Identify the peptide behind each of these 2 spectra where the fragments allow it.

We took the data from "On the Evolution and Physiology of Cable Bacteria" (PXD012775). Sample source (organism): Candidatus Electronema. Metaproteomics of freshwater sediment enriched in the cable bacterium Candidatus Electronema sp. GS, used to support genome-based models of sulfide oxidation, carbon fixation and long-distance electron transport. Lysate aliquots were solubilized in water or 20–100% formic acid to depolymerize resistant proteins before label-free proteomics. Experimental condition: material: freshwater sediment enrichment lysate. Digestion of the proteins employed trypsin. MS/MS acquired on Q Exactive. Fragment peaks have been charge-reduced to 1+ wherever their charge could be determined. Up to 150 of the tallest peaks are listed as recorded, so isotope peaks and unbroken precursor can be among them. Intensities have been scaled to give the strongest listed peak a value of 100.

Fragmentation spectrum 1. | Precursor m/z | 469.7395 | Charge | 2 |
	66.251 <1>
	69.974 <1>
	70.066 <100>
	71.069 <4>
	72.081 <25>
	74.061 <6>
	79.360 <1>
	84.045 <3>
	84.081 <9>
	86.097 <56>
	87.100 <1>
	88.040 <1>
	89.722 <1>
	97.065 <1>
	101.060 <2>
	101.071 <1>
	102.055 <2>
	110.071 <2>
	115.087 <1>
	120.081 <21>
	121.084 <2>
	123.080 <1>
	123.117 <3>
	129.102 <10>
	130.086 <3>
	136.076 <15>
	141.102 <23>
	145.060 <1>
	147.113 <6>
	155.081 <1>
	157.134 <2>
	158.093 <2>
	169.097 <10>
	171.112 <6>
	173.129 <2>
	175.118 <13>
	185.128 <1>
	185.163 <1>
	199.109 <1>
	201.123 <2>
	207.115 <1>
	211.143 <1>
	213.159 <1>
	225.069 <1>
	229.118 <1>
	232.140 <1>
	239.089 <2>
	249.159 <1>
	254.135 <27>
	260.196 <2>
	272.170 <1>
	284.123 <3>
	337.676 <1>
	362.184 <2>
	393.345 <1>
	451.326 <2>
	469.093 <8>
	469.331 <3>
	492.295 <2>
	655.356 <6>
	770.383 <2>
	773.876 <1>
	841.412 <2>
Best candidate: PADYIFGR
Estimated probability: 85%
Could also be: none of these - 15%
Theoretical neutral mass: 937.4658 Da
From protein: Outer membrane protein beta-barrel domain-containing protein (CDV28_11333, A0A521G1W0)
Position in protein: 239-246
Termini: one end was not made by the enzyme
Assignments: 70.066 is imm(P), 71.069 is imm(P) 13C, 86.097 is imm(L/I), 87.100 is imm(L/I) 13C, 88.040 is imm(D), 120.081 is imm(F), 121.084 is imm(F) 13C, 136.076 is imm(Y), 141.102 is a2+, 158.093 is y1-NH3+, 169.097 is b2+, 175.118 is y1+, 232.140 is y2+, 284.123 is b3+, 362.184 is y3-NH3+, 492.295 is y4+, 655.356 is y5+, 770.383 is y6+, 841.412 is y7+

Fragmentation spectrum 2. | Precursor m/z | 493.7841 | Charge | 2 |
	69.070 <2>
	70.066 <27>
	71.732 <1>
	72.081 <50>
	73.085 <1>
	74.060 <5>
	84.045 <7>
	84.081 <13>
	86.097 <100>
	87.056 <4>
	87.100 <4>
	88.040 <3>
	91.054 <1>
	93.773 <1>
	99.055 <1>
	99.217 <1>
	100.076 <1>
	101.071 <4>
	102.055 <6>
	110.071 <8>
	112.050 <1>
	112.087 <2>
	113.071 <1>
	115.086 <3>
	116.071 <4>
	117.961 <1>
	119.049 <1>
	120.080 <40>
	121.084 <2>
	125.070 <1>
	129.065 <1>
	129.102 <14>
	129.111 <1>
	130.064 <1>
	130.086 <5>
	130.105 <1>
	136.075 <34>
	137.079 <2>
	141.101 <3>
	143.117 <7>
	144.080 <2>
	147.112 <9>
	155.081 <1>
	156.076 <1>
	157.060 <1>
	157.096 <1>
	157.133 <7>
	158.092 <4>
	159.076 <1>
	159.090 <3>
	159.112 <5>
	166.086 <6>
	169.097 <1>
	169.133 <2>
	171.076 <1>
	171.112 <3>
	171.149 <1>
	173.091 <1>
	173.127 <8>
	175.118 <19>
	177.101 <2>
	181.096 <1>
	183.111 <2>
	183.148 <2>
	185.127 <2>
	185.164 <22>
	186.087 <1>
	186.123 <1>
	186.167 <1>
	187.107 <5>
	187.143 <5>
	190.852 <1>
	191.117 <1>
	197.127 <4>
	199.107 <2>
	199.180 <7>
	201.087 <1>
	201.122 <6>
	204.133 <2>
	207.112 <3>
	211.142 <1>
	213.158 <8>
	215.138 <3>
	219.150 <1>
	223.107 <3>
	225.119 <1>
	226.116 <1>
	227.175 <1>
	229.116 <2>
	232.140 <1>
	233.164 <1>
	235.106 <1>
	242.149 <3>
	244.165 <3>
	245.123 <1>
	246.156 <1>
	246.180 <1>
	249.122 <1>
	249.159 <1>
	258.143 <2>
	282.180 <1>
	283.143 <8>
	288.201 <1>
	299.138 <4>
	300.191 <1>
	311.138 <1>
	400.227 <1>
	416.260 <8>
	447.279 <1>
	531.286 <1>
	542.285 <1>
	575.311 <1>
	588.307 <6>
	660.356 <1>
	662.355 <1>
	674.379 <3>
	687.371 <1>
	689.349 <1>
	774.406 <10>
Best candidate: VISVGDGIAR
Estimated probability: 60%
Could also be: none of these - 40%
Assignments: 72.081 is imm(V), 73.085 is imm(V) 13C, 86.097 is imm(L/I), 87.100 is imm(L/I) 13C, 88.040 is imm(D), 112.087 is imm(R-NH3), 129.102 is int. VG-CO, 143.117 is int. GI-CO, 157.096 is int. VG, 157.133 is int. IA-CO, 158.092 is y1-NH3+, 159.112 is int. SV-CO, 169.097 is int. SV-H2O, 171.112 is int. GI, 173.127 is int. IS-CO, 175.118 is y1+, 183.111 is int. IS-H2O, 185.127 is int. IA, 185.164 is a2+, 186.167 is a2+ 13C, 187.107 is int. SV, 201.122 is int. IS, 213.158 is b2+, 242.149 is int. GIA, 246.156 is y2+, 282.180 is b3-H2O+, 300.191 is b3+, 416.260 is y4+, 531.286 is y5+, 588.307 is y6+, 687.371 is y7+, 774.406 is y8+